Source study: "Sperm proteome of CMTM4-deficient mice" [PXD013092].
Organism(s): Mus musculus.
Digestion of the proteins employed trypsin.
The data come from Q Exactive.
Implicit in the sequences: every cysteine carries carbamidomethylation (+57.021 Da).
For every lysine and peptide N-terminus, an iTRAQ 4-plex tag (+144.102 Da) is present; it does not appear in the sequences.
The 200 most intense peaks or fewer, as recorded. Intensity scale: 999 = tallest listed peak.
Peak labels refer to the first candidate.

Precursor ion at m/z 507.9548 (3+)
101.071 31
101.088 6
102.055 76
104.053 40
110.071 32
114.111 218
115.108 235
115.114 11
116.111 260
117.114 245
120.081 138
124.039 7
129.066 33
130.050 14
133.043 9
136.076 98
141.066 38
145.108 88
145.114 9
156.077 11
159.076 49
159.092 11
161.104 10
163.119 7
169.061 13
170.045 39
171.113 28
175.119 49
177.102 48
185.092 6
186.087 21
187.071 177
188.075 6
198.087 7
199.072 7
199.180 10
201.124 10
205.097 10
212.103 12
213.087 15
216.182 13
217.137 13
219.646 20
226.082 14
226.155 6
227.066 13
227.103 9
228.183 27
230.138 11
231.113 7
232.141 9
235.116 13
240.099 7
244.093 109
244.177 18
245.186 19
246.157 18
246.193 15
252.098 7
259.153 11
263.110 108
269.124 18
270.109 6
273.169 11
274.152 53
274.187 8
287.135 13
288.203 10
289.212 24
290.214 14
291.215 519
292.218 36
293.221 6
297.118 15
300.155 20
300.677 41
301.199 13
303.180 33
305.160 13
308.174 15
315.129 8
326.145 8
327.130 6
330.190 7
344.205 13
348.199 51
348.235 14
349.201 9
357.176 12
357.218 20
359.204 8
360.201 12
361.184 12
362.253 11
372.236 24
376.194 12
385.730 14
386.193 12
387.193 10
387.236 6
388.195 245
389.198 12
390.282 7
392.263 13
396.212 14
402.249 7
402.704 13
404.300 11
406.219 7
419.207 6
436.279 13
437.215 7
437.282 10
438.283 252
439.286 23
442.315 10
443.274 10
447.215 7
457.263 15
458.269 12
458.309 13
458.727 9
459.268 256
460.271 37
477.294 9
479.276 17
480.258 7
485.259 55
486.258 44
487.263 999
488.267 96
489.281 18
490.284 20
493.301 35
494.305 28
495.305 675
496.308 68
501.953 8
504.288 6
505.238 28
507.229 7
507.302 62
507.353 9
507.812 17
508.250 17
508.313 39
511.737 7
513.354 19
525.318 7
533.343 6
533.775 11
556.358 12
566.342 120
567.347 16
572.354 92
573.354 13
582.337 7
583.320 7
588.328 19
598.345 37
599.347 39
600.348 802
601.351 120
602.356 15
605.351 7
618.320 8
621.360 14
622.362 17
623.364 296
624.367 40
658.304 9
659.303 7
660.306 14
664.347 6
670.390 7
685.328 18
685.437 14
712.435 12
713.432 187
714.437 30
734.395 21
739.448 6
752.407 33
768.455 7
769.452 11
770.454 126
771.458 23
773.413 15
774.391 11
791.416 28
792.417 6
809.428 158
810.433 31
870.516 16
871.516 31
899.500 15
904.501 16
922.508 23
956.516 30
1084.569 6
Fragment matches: 291.22 -> y1 +K; 438.28 -> y2 +F; 219.65 -> y2^2; 495.31 -> y3 +G; 566.34 -> y4 +A; 623.36 -> y5 +G; 752.41 -> y6 +E; 809.43 -> y7 +G; 922.51 -> y8 +I; 274.15 -> b1 +E; 388.20 -> b2 +N; 487.26 -> b3 +V; 600.35 -> b4 +L; 713.43 -> b5 +I; 770.45 -> b6 +G; 899.50 -> b7 +E; 956.52 -> b8 +G; 1084.57 -> b10 +AG; 274.19 -> y1-NH3; 477.29 -> y3-H2O; 734.40 -> y6-H2O; 791.42 -> y7-H2O; 396.21 -> y7-H2O^2; 904.50 -> y8-H2O; 582.34 -> b4-H2O; 583.32 -> b4-NH3; 246.16 -> a1; 360.20 -> a2; 459.27 -> a3; 572.35 -> a4; 685.44 -> a5; 501.95 -> precursor-H2O^3; 101.07 -> GA-CO internal; 129.07 -> GA internal; 159.08 -> GE-CO internal; 169.06 -> GE-H2O internal; 171.11 -> IG internal; 177.10 -> GF-CO internal; 186.09 -> GAG internal; 187.07 -> GE internal; 205.10 -> GF internal; 226.08 -> GEG-H2O internal; 244.09 -> GEG internal; 300.16 -> IGE internal; 315.13 -> GEGA internal; 357.18 -> IGEG internal; 102.06 -> immonium E; 120.08 -> immonium F; 145.11 -> tag ion; 114.11 -> reporter ion; 115.11 -> reporter ion; 115.11 -> reporter ion; 116.11 -> reporter ion; 117.11 -> reporter ion; 188.08 -> GE internal iso1; 292.22 -> y1 iso1; 293.22 -> y1 iso2; 389.20 -> b2 iso1; 439.29 -> y2 iso1; 460.27 -> a3 iso1; 488.27 -> b3 iso1; 496.31 -> y3 iso1; 567.35 -> y4 iso1; 573.35 -> a4 iso1; 601.35 -> b4 iso1; 602.36 -> b4 iso2; 624.37 -> y5 iso1; 714.44 -> b5 iso1; 771.46 -> b6 iso1; 792.42 -> y7-H2O iso1; 810.43 -> y7 iso1
Leading candidate: ENVLIGEGAGFK, probability 0.99
Formula: C63[13C]6H112N16[15N]2O20
Calculated mass: 1520.8442 Da
Precursor error: -1.1 ppm
Intensity explained: 78%
Bonds covered: 11 of 11
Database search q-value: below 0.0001
Protein: Medium-chain specific acyl-CoA dehydrogenase, mitochondrial (Acadm, P45952)
Residues: 260-271
Neutral mass: 1520.843 Da